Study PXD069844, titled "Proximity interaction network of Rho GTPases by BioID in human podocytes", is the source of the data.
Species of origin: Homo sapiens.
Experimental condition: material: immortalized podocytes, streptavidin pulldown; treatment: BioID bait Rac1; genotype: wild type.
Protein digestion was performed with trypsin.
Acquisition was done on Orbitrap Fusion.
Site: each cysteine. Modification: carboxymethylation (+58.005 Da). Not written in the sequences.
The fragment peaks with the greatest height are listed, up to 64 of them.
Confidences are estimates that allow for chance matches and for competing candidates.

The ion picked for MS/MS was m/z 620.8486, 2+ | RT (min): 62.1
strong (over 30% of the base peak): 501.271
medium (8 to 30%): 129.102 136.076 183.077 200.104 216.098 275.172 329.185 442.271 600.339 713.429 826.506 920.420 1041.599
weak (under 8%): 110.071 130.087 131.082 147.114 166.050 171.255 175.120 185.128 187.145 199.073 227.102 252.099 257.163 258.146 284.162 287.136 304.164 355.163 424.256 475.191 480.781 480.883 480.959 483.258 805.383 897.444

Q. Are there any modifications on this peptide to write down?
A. No reportable modification.

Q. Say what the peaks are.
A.
147.114  y1 +K
275.172  y2 +Q
501.271  y4 +PE
600.339  y5 +V
713.429  y6 +L
826.506  y7 +L
1041.599  y9 +SQ
200.104  b2 +AQ
287.136  b3 +S
129.102  y1-H2O
130.087  y1-NH3
257.163  y2-H2O
258.146  y2-NH3
483.258  y4-H2O
183.077  b2-NH3
216.098  internal QS
227.102  internal PE
329.185  internal SQL
355.163  internal PEQ
442.271  internal SQLL

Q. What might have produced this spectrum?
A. AQSQLLVPEQK
How sure: almost certain, 99%

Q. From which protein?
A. Inositol polyphosphate 5-phosphatase OCRL (OCRL, Q01968), residues 117 to 127.